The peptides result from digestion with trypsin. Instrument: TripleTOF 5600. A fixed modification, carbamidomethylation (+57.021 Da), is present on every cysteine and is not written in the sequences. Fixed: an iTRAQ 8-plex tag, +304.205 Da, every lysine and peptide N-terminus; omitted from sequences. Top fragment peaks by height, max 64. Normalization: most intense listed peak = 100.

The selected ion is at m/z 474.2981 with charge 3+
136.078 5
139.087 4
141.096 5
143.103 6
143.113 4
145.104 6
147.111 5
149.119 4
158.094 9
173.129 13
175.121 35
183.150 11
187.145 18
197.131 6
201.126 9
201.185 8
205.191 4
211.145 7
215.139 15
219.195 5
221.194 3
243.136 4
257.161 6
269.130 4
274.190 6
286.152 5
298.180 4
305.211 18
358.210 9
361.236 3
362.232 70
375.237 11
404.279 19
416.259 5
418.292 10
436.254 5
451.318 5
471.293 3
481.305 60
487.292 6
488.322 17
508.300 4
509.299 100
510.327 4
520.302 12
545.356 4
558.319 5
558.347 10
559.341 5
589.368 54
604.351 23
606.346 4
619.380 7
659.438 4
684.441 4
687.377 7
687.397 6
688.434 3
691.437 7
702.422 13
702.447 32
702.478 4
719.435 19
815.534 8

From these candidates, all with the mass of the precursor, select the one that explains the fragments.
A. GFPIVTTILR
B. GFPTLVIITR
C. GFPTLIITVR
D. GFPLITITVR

Answer: D

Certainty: confident
Identified fragments:
* 175.121 = y1
* 274.190 = y2
* 375.237 = y3
* 488.322 = y4
* 589.368 = y5
* 702.447 = y6
* 815.534 = y7
* 362.232 = b1
* 509.299 = b2
* 606.346 = b3
* 719.435 = b4
* 158.094 = y1-NH3
* 257.161 = y2-NH3
* 358.210 = y3-NH3
* 471.293 = y4-NH3
* 684.441 = y6-H2O
* 481.305 = a2
* 183.150 = internal PL-CO
* 187.145 = internal IT-CO
* 211.145 = internal PL
* 215.139 = internal IT
* 305.211 = tag ion